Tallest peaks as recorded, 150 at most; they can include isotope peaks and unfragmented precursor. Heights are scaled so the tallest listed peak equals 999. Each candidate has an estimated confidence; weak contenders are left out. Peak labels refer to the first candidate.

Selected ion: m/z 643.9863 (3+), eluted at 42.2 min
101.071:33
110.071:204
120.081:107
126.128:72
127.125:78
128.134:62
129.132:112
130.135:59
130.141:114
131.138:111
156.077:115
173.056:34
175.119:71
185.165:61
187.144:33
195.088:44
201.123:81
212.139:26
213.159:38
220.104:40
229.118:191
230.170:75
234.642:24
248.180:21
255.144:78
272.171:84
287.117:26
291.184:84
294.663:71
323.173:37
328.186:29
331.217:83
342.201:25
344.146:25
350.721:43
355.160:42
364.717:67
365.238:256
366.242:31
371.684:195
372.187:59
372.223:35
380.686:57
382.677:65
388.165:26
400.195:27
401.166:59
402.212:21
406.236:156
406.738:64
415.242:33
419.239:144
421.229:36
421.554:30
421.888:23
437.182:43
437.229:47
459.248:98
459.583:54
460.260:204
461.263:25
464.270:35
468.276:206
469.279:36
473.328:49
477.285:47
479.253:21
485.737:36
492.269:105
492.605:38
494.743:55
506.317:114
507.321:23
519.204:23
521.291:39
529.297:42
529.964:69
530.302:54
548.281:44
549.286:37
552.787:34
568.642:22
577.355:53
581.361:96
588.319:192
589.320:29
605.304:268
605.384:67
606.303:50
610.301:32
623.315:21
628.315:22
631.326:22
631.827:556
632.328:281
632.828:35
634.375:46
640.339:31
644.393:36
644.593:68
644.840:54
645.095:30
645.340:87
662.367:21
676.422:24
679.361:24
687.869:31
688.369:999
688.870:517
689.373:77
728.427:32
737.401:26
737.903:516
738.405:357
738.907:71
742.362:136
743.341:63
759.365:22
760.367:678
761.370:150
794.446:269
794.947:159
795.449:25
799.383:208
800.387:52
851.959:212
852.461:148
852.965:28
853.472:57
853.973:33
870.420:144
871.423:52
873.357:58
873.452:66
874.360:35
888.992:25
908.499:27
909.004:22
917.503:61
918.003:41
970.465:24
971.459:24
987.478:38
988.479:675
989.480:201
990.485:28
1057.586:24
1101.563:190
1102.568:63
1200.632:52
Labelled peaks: 101.071: imm. Q | 110.071: imm. H | 120.081: imm. F | 126.128: tag reporter | 127.125: tag reporter | 128.134: tag reporter | 129.132: tag reporter | 130.135: tag reporter | 130.141: tag reporter | 131.138: tag reporter | 156.077: y1+ | 230.170: whole tag | 234.642: b2++ | 287.117: y2+ | 291.184: b3++ | 331.217: b1+ | 364.717: b4++ | 388.165: y3+ | 406.236: b5-H2O++ | 406.738: b5-H2O++ isotope | 415.242: b5++ | 437.182: y7++ | 468.276: b2+ | 469.279: b2+ isotope | 519.204: y4+ | 529.297: b7++ | 581.361: b3+ | 728.427: b4+ | 873.357: y7+ | 874.360: y7+ isotope | 1057.586: b7+
Candidate: [+229.1629]-THLFTIDPEQMTMH 90%
Modifications: a TMT 6/10/11-plex tag on the N-terminus
Formula: C82[13C]4H133N20[15N]O25S2
Matched intensity: 16%
Cleavages seen: 10 of 13
Protein match: Aminopeptidase (DQK91_10095, A0A6P1ZL25)
Location: 108-121
Taxon: Oceanidesulfovibrio marinus
Precursor neutral mass: 1928.937 Da
Termini: one end was not made by the enzyme

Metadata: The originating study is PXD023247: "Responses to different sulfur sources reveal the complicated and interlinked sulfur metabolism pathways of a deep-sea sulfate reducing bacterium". Sample: Oceanidesulfovibrio marinus. The sample: run type: fraction series; strain: CS1; material: cells. Enzymatic digestion was performed using trypsin. Fragmentation was carried out by HCD, with Q Exactive Plus as the instrument.